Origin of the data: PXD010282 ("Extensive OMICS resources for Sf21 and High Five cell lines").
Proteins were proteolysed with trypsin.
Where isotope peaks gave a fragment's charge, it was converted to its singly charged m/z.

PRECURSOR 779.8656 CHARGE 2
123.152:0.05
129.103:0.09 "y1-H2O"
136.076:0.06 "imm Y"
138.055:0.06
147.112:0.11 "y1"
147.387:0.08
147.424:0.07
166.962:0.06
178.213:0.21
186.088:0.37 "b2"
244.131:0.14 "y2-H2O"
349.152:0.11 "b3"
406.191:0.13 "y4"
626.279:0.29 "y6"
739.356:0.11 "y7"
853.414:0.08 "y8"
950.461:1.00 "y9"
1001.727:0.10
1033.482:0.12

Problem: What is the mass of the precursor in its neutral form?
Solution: (m/z − 1.00728) × 2 = 1557.717 Da.

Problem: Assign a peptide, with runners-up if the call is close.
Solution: GQYLM[Oxidation]PNIGYGSN[Deamidated]K
Chance of being right: 95%

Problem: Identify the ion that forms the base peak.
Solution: Ion: y9. m/z: 950.461. Corresponds to the last 9 residues (PNIGYGSNK), charge 1+.

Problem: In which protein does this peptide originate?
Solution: Large ribosomal subunit protein eL32 (RpL32, Q962T1, Spodoptera frugiperda), residues 50 to 63; the same sequence is also encoded elsewhere (other genes: 1).

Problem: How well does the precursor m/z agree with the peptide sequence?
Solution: m/z (calc) = 779.8639; error = +2.1 ppm.

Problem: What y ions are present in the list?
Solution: y1, y4, y6, y7, y8 and y9.